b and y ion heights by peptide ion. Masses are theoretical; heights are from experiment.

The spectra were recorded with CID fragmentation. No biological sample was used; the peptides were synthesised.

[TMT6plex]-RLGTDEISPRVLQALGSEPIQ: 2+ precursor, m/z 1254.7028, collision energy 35
```
• 1851.98		2 [y17]
• 1736.95		60 [y16]
• 1607.91		17 [y15]
• 1566.92		1 [b12]
• 1494.83		6 [y14]
• 1407.80		13 [y13]
• 1354.76		2 [b10]
• 1310.74		1 [y12]
• 1198.66		1 [b9]
• 1181.67		23 [b20 2+]
• 1154.64		2 [y11]
• 1125.13		11 [b19 2+]
• 1101.61		7 [b8]
• 1076.60		79 [b18 2+]
• 1062.07		5 [y20 2+]
• 1055.57		6 [y10]
• 1014.58		5 [b7]
• 1012.08		12 [b17 2+]
• 977.02		1 [y18 2+]
• 968.56		8 [b16 2+]
• 940.05		4 [b15 2+]
• 926.49		6 [y17 2+]
• 901.49		14 [b6]
• 883.51		8 [b14 2+]
• 847.99		2 [b13 2+]
• 814.43		1 [y8]
• 783.96		3 [b12 2+]
• 772.45		100 [b5]
• 727.42		1 [b11 2+]
• 704.40		1 [y13 2+]
• 657.42		5 [b4]
• 630.31		1 [y6]
• 556.38		1 [b3]
• 499.36		2 [b2]
• 386.27		3 [b1]
```

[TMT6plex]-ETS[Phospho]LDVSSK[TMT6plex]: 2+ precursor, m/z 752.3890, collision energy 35
```
• 1145.57		5 [y8]
• 1128.50		2 [b8]
• 1044.52		5 [y7]
• 1041.47		2 [b7]
• 954.44		21 [b6]
• 877.52		49 [y6]
• 855.37		40 [b5]
• 764.44		26 [y5]
• 740.34		4 [b4]
• 649.41		100 [y4]
• 627.26		2 [b3]
• 550.34		39 [y3]
• 463.31		14 [y2]
• 460.26		12 [b2]
• 376.28		15 [y1]
• 359.21		17 [b1]
```

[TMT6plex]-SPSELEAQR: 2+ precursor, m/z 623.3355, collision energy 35
```
• 1071.55		23 [b8]
• 943.49		25 [b7]
• 929.47		100 [y8]
• 872.46		77 [b6]
• 832.42		6 [y7]
• 745.38		3 [y6]
• 743.41		27 [b5]
• 630.33		30 [b4]
• 616.34		27 [y5]
• 503.26		3 [y4]
• 501.29		6 [b3]
• 465.24		2 [y8 2+]
• 414.26		1 [b2]
• 374.21		50 [y3]
• 317.20		33 [b1]
• 303.18		1 [y2]
• 252.13		2 [y4 2+]
• 175.12		2 [y1]
```

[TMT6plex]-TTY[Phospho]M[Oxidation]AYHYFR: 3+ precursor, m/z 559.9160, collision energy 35
```
• 1056.43		21 [b6]
• 1003.45		1 [y7]
• 893.37		35 [b5]
• 856.41		12 [y6]
• 822.33		7 [b4]
• 785.37		22 [y5]
• 752.31		25 [b9 2+]
• 678.78		20 [b8 2+]
• 675.30		27 [b3]
• 674.27		3 [y9 2+]
• 623.74		35 [y8 2+]
• 622.31		95 [y4]
• 597.25		26 [b7 2+]
• 502.23		14 [y7 2+]
• 485.25		100 [y3]
• 432.27		13 [b2]
• 428.71		10 [y6 2+]
• 393.19		51 [y5 2+]
• 331.22		7 [b1]
• 322.19		23 [y2]
• 311.66		73 [y4 2+]
• 243.13		2 [y3 2+]
• 175.12		15 [y1]
```

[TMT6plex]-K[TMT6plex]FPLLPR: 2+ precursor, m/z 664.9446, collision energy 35
```
• 1154.77		11 [b6]
• 1057.72		66 [b5]
• 944.63		26 [b4]
• 831.55		2 [b3]
• 742.46		37 [y6]
• 734.50		29 [b2]
• 595.39		32 [y5]
• 587.43		63 [b1]
• 577.89		10 [b6 2+]
• 529.36		100 [b5 2+]
• 498.34		2 [y4]
• 472.82		57 [b4 2+]
• 385.26		6 [y3]
• 371.73		1 [y6 2+]
• 272.17		13 [y2]
```

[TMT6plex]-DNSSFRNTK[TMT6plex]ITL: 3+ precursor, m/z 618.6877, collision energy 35
```
• 918.58		18 [y6]
• 811.46		3 [b10 2+]
• 804.54		21 [y5]
• 780.37		15 [b5]
• 755.43		100 [y11 2+]
• 754.91		3 [b9 2+]
• 703.49		12 [y4]
• 698.41		18 [y10 2+]
• 654.90		9 [y9 2+]
• 633.30		24 [b4]
• 611.38		3 [y8 2+]
• 576.29		6 [b8 2+]
• 546.27		12 [b3]
• 537.85		3 [y7 2+]
• 525.76		9 [b7 2+]
• 468.74		29 [b6 2+]
• 459.79		6 [y6 2+]
• 459.24		9 [b2]
• 346.23		6 [y3]
• 345.20		26 [b1]
• 233.15		3 [y2]
```